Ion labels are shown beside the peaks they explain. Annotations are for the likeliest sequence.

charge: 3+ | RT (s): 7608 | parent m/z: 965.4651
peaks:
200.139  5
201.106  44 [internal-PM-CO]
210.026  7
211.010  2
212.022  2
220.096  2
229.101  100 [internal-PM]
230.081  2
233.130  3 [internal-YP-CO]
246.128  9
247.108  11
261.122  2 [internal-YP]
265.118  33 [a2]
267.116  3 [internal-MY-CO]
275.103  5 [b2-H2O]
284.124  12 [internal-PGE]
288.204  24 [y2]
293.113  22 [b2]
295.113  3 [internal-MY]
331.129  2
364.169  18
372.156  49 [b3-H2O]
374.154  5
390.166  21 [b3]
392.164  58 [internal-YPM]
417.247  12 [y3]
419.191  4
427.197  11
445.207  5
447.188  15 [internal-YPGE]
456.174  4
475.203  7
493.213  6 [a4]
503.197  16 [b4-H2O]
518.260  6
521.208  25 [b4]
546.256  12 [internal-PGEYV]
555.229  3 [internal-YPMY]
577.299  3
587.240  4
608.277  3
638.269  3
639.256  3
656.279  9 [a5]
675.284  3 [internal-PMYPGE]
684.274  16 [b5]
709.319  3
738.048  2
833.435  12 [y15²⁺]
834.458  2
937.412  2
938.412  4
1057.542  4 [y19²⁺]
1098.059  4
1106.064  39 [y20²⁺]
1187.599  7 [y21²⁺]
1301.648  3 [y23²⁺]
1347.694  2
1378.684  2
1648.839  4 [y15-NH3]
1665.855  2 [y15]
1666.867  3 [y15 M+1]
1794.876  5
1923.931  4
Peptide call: EYPMYPGEYVPAGHNTLSSLRDELR
Assignment confidence: highly likely
Other candidates: -
Mods: none | Chemical formula: C128H192N34O41S | Precursor error: +1.0 ppm | Observed mass: 2893.373 Da | Residues whose order the peaks leave open: E1-Y2, G7-V10, P11-D22, L24-R25

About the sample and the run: Species in the dataset: Leishmania tarentolae and Trypanosoma cruzi cruzi. The digest was prepared with trypsin. The spectra were recorded on Q Exactive.